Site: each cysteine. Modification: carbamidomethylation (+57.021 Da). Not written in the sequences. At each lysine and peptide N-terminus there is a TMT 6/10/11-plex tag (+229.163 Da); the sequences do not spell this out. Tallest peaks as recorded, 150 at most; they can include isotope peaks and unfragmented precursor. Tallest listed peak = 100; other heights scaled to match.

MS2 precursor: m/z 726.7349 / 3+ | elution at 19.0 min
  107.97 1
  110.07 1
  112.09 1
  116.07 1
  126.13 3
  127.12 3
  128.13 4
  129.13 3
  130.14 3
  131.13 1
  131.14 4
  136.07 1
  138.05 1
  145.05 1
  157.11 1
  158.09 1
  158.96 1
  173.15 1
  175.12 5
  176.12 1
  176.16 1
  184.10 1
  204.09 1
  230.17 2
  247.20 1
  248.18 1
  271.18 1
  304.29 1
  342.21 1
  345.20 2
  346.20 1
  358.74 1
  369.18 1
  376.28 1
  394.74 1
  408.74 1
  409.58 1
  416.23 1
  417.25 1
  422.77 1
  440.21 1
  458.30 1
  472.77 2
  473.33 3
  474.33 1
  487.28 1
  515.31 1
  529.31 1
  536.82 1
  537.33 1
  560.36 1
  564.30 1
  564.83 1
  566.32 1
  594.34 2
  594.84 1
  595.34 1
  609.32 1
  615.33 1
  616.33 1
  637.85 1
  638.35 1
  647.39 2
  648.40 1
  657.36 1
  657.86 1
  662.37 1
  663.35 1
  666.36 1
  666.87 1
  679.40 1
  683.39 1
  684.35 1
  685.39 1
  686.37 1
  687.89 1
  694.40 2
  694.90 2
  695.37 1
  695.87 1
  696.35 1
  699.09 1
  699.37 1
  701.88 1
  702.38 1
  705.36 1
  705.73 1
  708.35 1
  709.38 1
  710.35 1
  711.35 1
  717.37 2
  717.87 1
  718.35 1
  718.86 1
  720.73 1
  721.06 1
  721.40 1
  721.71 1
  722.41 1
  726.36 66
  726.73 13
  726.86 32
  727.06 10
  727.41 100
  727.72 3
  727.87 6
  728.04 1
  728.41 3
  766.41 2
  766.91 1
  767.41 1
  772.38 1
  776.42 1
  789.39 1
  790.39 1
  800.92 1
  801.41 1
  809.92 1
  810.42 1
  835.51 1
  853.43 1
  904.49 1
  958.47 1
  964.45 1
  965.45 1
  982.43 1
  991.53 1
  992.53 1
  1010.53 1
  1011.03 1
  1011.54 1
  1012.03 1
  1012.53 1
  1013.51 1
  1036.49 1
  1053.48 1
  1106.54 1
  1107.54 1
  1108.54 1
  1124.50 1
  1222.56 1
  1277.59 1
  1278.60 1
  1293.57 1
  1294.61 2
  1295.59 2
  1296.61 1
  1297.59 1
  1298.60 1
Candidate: KEQVEDSGAESSPK - 0.99
Modifications: only the fixed ones; Matched intensity: 21%; Backbone bonds with an ion: 11 of 13; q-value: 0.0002; Protein's organism: Rattus norvegicus; Observed mass: 2177.183 Da
Peak identities:
- y1, 376.28
- y2, 473.33
- y3, 560.36
- y4, 647.39
- y5, 776.42
- y7, 904.49
- y8, 991.53
- y9, 1106.54
- b2++, 358.74
- b3++, 422.77
- b5++, 536.82
- b6++, 594.34
- b7++, 637.85
- b8++, 666.36
- b9++, 701.88
- b10++, 766.41
- b11++, 809.92
- b12++, 853.43
- b8-H2O++, 657.36
- b8-NH3++, 657.86
- b11-H2O++, 800.92
- p-H2O+++, 720.73
- p+++, 726.73
- intact tag, 230.17
- reporter, 126.13
- reporter, 127.12
- reporter, 128.13
- reporter, 129.13
- reporter, 130.14
- reporter, 131.14
- y2 iso1, 474.33
- b5++ iso1, 537.33
- b6++ iso1, 594.84
- b6++ iso2, 595.34
- b7++ iso1, 638.35
- y4 iso1, 648.40
- b9++ iso1, 702.38
- p-H2O+++ iso1, 721.06
- p-H2O+++ iso2, 721.40
- p+++ iso1, 727.06
- b10++ iso1, 766.91
- b10++ iso2, 767.41
- b11-H2O++ iso1, 801.41
- b11++ iso1, 810.42
- y8 iso1, 992.53

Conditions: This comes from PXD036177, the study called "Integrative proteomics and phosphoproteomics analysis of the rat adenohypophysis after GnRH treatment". Sample organism: Rattus norvegicus. The sample: material: adenohypophysis; multiplexed conditions: negative control and GnRH (gonadorelin) treated. Protease for the digest: trypsin. Instrument and fragmentation method: Q Exactive HF, HCD.